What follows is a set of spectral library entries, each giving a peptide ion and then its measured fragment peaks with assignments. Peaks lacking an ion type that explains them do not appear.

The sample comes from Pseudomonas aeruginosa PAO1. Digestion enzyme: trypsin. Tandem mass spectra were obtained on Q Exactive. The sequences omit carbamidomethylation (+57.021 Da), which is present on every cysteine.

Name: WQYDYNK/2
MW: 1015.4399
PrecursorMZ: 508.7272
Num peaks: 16
159.091 100 W immonium
244.129 11 y2-NH3
251.103 4 int(YD-CO)
261.155 28 y2
278.115 3 int(YN)
279.097 6 int(YD)
287.149 4 a2
298.118 19 b2-NH3
315.145 6 b2
406.683 3 y6-H2O^2
407.192 4 y3-NH3
424.219 19 y3
539.246 16 y4
702.305 24 y5
813.337 30 y6-NH3
830.370 6 y6
Confidence in the match: 0.99

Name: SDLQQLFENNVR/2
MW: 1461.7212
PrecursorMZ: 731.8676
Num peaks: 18
175.119 39 y1
203.065 10 b2
242.149 28 int(LQ)
277.117 6 int(FE)
316.150 10 b3
370.206 7 int(LQQ)
444.212 9 b4
502.272 33 y4
555.237 9 b5-NH3
565.288 7 y9-H2O^2
631.316 36 y5
778.382 100 y6
891.464 62 y7
1002.499 23 y8-NH3
1019.521 53 y8
1130.566 9 y9-NH3
1131.566 9 y9-NH3 isotope
1147.574 9 y9
Confidence in the match: 0.99

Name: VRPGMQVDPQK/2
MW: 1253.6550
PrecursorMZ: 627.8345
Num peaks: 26
198.124 6 int(PQ-CO)
226.118 28 int(PQ)
239.150 26 b2-NH3
256.177 12 b2
257.159 2 y2-H2O
258.144 9 y2-NH3
275.170 7 y2
335.178 1 b6^2
354.214 2 y3-H2O
355.197 4 y3-NH3
372.224 61 y3
414.180 3 int(PGMQ)
442.230 3 b8^2
469.242 1 y4-H2O
470.222 1 y4-NH3
487.251 3 y4
541.289 3 b5
641.356 2 a6
669.349 8 b6
740.423 7 a7
768.424 6 b7
883.445 100 b8
980.509 2 b9
999.490 7 y9
1080.565 5 a10
1108.559 9 b10
Confidence in the match: 0.99

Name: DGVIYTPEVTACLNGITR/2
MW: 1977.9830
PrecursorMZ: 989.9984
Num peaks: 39
173.055 3 b2
175.119 3 y1
199.107 3 int(TP)
227.102 9 int(PE)
244.128 16 a3
249.159 4 int(IY-CO)
265.117 5 int(YT)
270.180 5 int(GVI)
272.124 65 b3
276.166 4 y2
277.153 7 int(IY)
326.169 6 int(PEV)
328.148 7 int(TPE)
357.212 3 a4
360.192 3 int(IYT-H2O)
378.200 4 int(IYT)
385.207 14 b4
427.218 3 int(TPEV)
446.272 3 y4
491.212 3 int(YTPE)
548.271 5 b5
560.313 5 y5
621.322 4 a6
631.304 6 b6-H2O
649.315 4 b6
665.842 7 y12^2
673.396 4 y6
833.429 8 y7
904.470 10 y8
1005.511 20 y9
1104.578 10 y10
1233.628 5 y11
1330.675 100 y12
1431.723 27 y13
1432.724 28 y13 isotope
1577.768 2 y14-NH3
1594.787 22 y14
1595.786 26 y14 isotope
1707.870 3 y15
Confidence in the match: 0.99

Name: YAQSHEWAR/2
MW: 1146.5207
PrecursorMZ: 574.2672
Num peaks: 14
175.119 39 y1
207.112 86 a2
235.107 20 b2
349.671 32 y5^2
393.186 16 y6^2
432.236 33 y3
448.211 41 y7-H2O^2
492.736 54 y8^2
561.279 72 y4
565.757 38 p-NH3^2
698.336 74 y5
785.368 100 y6
896.404 38 y7-NH3
913.426 59 y7
Confidence in the match: 0.99